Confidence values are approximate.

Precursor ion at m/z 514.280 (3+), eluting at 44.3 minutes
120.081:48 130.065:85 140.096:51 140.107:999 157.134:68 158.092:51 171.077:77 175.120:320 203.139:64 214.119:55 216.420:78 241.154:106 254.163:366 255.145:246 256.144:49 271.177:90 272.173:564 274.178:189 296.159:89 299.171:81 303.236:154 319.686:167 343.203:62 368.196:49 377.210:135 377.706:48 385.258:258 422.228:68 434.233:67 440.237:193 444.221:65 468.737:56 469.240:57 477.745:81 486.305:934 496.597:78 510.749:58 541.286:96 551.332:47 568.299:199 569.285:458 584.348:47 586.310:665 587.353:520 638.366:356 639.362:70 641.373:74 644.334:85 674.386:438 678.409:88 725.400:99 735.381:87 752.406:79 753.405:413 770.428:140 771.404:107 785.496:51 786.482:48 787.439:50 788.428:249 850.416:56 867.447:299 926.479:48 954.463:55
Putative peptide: RPWEK[Propionyl]NSTTLPR
Conf.: 0.90
Elemental formula: C68H109N21O20 | Calculated mass: 1539.8158 Da | Intensity explained: 58% | Bond coverage: 10 of 11 | Protein match: Vasodilator-stimulated phosphoprotein (VASP, P50552) | Residues: 308-319 | Species: Homo sapiens | Neutral mass: 1539.818 Da
Annotation:
y1-17	158.092
y1	175.120
b2	254.163
y2-17	255.145
internal K[Propionyl]N-28	271.177
y2	272.173
internal K[Propionyl]N	299.171
b5-18^2+	368.196
b5^2+	377.210
y3	385.258
b3-18	422.228
b6^2+	434.233
b3	440.237
b7-18^2+	468.737
b7-18^2+ isotope	469.240
b7^2+	477.745
y4	486.305
a4	541.286
b4	569.285
y5	587.353
y10^2+	644.334
y6	674.386
b5	753.405
y7-18	770.428
y7-17	771.404
y7	788.428
b6-17	850.416
b6	867.447

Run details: Taxonomy: Homo sapiens. Recorded for this sample: strain: U2OS; material: cells (histone gel bands from total extract). The proteins underwent trypsin digestion. The fragmentation method was HCD, and the measurements were made on Q Exactive HF.